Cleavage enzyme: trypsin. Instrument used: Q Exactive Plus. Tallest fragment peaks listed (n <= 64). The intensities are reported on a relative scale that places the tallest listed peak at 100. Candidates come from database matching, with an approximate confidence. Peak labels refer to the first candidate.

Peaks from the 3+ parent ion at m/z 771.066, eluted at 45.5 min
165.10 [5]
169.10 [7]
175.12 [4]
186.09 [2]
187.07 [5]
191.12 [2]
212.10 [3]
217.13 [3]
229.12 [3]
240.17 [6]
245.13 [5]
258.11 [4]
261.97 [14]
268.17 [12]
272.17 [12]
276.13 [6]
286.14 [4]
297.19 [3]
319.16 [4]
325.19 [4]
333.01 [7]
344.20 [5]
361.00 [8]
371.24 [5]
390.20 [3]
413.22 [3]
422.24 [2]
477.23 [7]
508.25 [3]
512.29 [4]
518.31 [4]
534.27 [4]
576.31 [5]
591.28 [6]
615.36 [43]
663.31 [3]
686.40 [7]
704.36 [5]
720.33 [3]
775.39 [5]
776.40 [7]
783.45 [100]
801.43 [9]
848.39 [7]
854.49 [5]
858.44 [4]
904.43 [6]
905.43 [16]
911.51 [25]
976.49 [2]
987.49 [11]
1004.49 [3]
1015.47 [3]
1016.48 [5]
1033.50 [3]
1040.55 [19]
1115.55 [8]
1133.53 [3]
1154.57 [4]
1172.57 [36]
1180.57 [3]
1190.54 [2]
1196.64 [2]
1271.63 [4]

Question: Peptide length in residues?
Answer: It contains 24 residues.

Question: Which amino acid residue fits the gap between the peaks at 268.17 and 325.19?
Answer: The peaks are 57.02 apart, matching glycine (G) with residue mass 57.02.

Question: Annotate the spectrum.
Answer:
y1: 175.12
y2: 272.17
y3: 371.24
y4: 518.31
y5: 615.36
y6: 686.40
y7: 783.45
y8: 854.49
y9: 911.51
y10: 1040.55
y12: 1196.64
b3: 268.17
b4: 325.19
b5: 422.24
b7: 576.31
b9: 801.43
b10: 858.44
b11: 987.49
b12: 1115.55
b13: 1172.57
b14: 1271.63
b13-H2O: 1154.57
a3: 240.17
a4: 297.19
AP internal: 169.10
QG internal: 186.09
GE internal: 187.07
PF-CO internal: 217.13
VE internal: 229.12
PF internal: 245.13
EQ internal: 258.11
GVE internal: 286.14
PFV internal: 344.20
PAPF internal: 413.22
PAPFV internal: 512.29
PPGPQG internal: 534.27

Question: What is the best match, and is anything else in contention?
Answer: GPIGPPGPQGEQGVEGAPAPFVPR (prob. 99%)

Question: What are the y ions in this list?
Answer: y1, y2, y3, y4, y5, y6, y7, y8, y9, y10 and y12.

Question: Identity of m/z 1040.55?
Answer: Ion: y10. m/z: 1040.55. Corresponds to the last 10 residues (EGAPAPFVPR), charge 1+.